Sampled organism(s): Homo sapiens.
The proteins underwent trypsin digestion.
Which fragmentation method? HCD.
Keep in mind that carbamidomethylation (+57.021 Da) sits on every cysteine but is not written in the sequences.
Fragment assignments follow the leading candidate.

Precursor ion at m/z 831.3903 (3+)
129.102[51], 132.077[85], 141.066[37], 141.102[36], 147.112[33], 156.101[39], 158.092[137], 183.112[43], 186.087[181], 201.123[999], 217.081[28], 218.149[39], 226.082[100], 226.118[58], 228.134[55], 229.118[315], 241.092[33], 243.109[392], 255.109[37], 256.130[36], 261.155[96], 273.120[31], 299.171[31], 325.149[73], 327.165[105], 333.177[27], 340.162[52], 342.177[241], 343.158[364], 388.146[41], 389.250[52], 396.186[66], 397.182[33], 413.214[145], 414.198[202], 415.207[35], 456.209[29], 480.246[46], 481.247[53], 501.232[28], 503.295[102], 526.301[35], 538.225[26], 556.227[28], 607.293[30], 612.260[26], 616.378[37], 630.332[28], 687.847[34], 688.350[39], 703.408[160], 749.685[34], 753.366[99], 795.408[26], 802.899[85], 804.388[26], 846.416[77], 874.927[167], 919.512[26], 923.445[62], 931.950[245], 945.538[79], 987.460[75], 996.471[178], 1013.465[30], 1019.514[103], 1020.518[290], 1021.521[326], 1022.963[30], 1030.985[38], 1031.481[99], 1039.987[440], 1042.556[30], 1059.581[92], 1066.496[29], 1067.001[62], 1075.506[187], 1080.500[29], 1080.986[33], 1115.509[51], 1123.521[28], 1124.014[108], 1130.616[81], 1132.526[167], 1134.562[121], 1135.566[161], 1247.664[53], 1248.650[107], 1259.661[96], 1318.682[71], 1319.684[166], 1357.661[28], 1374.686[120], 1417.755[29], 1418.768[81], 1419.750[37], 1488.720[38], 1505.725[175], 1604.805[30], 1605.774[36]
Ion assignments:
y1	147.112
y2	261.155
y3	389.250
y4	503.295
y5	616.378
y6	703.408
y8	945.538
y9	1059.581
y10	1130.616
y11	1259.661
y11^2	630.332
y12	1374.686
y12^2	687.847
y13	1505.725
y13^2	753.366
y14	1604.805
y14^2	802.899
y15^2	846.416
y16^2	874.927
y17^2	931.950
y18^2	996.471
y19^2	1039.987
y20^2	1075.506
y21^2	1132.526
b2	229.118
b3	343.158
b4	414.198
b5	501.232
y1-18	129.102
y9-17	1042.556
y12-17	1357.661
y18-18^2	987.460
y19-18^2	1030.985
y19-17^2	1031.481
y20-18^2	1066.496
y20-17^2	1067.001
y21-18^2	1123.521
y21-17^2	1124.014
b3-18	325.149
b4-18	396.186
b6-18	612.260
a2	201.123
NA-28 internal	158.092
NA internal	186.087
SE internal	217.081
IN internal	228.134
NAS-18 internal	255.109
NAS internal	273.120
INA internal	299.171
SENG internal	388.146
y12^2 isotope	688.350
Top hit: DINASENGSVMDEANLESLNKNK
How sure: high, 99%
Elemental formula: C100H166N30O42S
Monoisotopic mass: 2491.1497 Da
Precursor mass error: -0.2 ppm
Matched intensity: 62%
Bond coverage: 20 of 22
Organism: Homo sapiens
Neutral mass: 2491.149 Da
Residues whose order the peaks leave open: D1-I2, L16-E17